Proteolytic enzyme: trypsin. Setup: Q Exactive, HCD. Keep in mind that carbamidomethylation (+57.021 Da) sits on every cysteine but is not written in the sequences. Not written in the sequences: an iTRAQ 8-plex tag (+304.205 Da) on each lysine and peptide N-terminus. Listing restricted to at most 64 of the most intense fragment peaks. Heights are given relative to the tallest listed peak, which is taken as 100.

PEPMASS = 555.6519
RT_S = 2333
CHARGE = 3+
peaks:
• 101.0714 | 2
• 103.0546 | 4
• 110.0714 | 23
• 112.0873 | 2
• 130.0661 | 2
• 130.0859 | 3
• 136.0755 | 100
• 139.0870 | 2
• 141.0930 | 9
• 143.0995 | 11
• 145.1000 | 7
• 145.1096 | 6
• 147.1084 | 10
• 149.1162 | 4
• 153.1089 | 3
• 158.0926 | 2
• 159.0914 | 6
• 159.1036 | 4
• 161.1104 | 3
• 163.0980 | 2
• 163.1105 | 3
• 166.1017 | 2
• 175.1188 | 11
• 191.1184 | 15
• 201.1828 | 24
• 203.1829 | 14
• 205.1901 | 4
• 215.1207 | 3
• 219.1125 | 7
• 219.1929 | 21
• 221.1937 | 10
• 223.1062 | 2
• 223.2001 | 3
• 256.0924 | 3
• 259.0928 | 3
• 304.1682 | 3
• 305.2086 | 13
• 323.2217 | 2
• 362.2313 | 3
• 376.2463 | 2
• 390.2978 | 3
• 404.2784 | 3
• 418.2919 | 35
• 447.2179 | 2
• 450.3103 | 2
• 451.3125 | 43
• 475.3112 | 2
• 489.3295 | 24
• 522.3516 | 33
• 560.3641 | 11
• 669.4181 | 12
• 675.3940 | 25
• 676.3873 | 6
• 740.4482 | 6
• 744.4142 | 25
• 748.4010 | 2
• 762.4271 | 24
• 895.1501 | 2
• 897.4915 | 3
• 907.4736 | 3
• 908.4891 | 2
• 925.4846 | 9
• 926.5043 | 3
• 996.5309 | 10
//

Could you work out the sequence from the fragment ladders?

The neutral mass calculated from the precursor m/z 555.6519 and charge 3+ is 1663.934 Da.

y series (read from the C-terminus; start 19.018, water plus a proton):
y1 451.3125: +432.2947 = K(+304.21)
y2 522.3516: +71.0391 = A
y3 669.4181: +147.0665 = F
y4 740.4482: +71.0301 = A
MH+ minus the last y ion: 924.49 = an unread stretch

b-ion series, N-terminus onward, starting at 1.007 (a proton):
b1 418.2919: +417.2846 = L/I with the terminal +304.21
b2 489.3295: +71.0376 = A
b3 560.3641: +71.0346 = A
b4 675.3940: +115.0299 = D
b5 762.4271: +87.0331 = S
b6 925.4846: +163.0575 = Y
b7 996.5309: +71.0463 = A
Subtract the last b ion from the whole peptide (MH+, less water): 650.40 = an unread stretch

It matches LAADSYAFAK, which is 1663.939 Da by calculation. The steps do not tell L from I, so the letters chosen there are not shown by the ladders.

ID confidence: 99%
Assignments: [(136.0755, "imm Y"), (219.1125, "internal-AF"), (305.2086, "intact tag"), (390.2978, "a1"), (418.2919, "b1"), (451.3125, "y1"), (489.3295, "b2"), (522.3516, "y2"), (560.3641, "b3"), (669.4181, "y3"), (675.3940, "b4"), (740.4482, "y4"), (744.4142, "b5-H2O"), (762.4271, "b5"), (897.4915, "a6"), (907.4736, "b6-H2O"), (925.4846, "b6"), (996.5309, "b7")]